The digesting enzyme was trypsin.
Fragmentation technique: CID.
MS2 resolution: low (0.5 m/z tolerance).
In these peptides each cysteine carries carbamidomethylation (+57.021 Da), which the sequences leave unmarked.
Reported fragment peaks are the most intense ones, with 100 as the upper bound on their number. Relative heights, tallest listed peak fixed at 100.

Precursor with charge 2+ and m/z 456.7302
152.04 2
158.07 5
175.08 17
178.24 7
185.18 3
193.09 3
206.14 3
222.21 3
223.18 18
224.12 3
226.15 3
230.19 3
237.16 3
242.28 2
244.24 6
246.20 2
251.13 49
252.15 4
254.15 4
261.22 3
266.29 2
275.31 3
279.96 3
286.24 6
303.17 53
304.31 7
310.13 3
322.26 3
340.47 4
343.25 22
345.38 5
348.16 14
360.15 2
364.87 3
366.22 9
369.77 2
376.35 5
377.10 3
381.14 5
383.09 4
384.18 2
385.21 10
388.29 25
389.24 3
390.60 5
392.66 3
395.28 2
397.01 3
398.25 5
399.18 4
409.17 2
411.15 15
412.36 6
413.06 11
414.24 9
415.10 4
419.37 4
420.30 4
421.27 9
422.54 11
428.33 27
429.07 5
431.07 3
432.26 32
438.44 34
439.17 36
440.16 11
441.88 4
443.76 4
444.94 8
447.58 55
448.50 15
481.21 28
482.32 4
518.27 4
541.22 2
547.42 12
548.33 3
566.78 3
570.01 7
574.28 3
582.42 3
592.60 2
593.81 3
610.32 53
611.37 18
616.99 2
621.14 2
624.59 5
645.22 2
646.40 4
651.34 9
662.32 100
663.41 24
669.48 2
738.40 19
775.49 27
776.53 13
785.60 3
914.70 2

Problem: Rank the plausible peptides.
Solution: HLDDEKR
How sure: 0.99

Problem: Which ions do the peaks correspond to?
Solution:
158.07: y1-NH3
175.08: y1
223.18: a2
251.13: b2
286.24: y2-NH3
303.17: y2
348.16: b3-H2O
366.22: b3
388.29: y6++
432.26: y3
447.58: parent-H2O++
481.21: b4
482.32: b4 isotope
547.42: y4
548.33: y4 isotope
610.32: b5
611.37: b5 isotope
662.32: y5
663.41: y5 isotope
738.40: b6
775.49: y6
776.53: y6 isotope